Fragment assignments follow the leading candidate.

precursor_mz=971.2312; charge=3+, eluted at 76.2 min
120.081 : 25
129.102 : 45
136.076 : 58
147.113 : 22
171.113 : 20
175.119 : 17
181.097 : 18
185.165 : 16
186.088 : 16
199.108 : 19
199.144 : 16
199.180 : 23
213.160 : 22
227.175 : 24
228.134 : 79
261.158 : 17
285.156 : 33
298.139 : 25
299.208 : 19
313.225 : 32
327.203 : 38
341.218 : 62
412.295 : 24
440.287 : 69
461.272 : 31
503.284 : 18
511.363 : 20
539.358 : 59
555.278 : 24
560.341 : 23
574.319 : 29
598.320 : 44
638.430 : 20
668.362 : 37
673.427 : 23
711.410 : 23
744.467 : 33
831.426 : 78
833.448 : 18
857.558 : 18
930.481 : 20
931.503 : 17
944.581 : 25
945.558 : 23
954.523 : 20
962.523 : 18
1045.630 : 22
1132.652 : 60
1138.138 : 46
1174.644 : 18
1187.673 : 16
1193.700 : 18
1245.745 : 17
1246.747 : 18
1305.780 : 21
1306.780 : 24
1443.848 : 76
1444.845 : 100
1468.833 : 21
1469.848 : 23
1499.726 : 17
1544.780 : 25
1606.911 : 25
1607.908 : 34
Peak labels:
ion	m/z
y1 +K	147.113
y4 +NSL	461.272
y5 +V	560.341
y6 +L	673.427
y7 +A	744.467
y8 +L	857.558
y9 +S	944.581
y10 +T	1045.630
y11 +S	1132.652
y12 +L	1245.745
y14 +PT	1443.848
y15 +Y	1606.911
b3 +GGL	228.134
b4 +I	341.218
b5 +V	440.287
b6 +V	539.358
b7 +V	638.430
b13	1305.780
b14 +Y	1468.833
y1-H2O	129.102
a4	313.225
a5	412.295
a6	511.363
int(PAE)	298.139
int(LVN)	327.203
int(PAEKE)	555.278
int(PAEKEI)	668.362
imm Y	136.076
y12 iso1	1246.747
b13 iso1	1306.780
y14 iso1	1444.845
b14 iso1	1469.848
y15 iso1	1607.908
Proposed peptides:
  GGLIVVVPAEKEIYPTLSTSLALVNSLK - 0.99
PTMs: none | Formula: C134H227N31O40 | Theoretical neutral mass: 2910.6682 Da | Matched intensity: 62% | Cleavages seen: 17 of 27 | Precursor neutral mass: 2910.672 Da | Order taken from the database: G1-L3, P8-I13, P15-T16, N25-L27

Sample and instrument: Conditions of this sample: organism: Metallosphaera javensis and Candidatus Micrarchaeota ARM-1; material: whole cells; treatment: co-culture with symbiont ARM-1. Protease used: trypsin. Instrument: Orbitrap Exploris 480, HCD.